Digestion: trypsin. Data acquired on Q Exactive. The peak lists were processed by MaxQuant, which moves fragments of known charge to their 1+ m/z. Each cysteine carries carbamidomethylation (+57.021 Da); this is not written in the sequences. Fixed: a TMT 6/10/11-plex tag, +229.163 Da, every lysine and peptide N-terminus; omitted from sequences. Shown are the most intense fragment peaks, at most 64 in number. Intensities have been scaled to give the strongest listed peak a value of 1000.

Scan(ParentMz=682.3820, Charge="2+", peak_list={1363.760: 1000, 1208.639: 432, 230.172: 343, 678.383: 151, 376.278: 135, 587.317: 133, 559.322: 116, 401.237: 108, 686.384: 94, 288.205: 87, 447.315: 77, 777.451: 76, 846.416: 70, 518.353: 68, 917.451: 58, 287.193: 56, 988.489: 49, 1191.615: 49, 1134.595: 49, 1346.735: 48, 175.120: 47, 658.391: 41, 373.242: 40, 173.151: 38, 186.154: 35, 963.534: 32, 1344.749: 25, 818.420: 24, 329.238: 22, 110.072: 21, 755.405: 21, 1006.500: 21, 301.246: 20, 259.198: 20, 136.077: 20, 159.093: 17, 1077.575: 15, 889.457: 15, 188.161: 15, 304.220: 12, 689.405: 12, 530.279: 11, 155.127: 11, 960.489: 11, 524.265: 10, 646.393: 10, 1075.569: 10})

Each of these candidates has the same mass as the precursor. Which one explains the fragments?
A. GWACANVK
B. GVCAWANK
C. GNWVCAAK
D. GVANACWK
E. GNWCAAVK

The answer is GNWVCAAK, option C. Matched ions (b and y): 4 for A, 4 for B, 14 for C, 4 for D and 8 for E.

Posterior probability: 99%
Assigned peaks:
- 1363.760: prec
- 230.172: intact tag
- 678.383: y(4)
- 376.278: y(1)
- 587.317: b(3)
- 559.322: a(3)
- 401.237: b(2)
- 686.384: b(4)
- 447.315: y(2)
- 777.451: y(5)
- 846.416: b(5)
- 518.353: y(3)
- 917.451: b(6)
- 287.193: b(1)
- 988.489: b(7)
- 658.391: a(4)
- 373.242: a(2)
- 963.534: y(6)
- 818.420: a(5)
- 259.198: a(1)
- 159.093: imm W
- 1077.575: y(7)
- 889.457: a(6)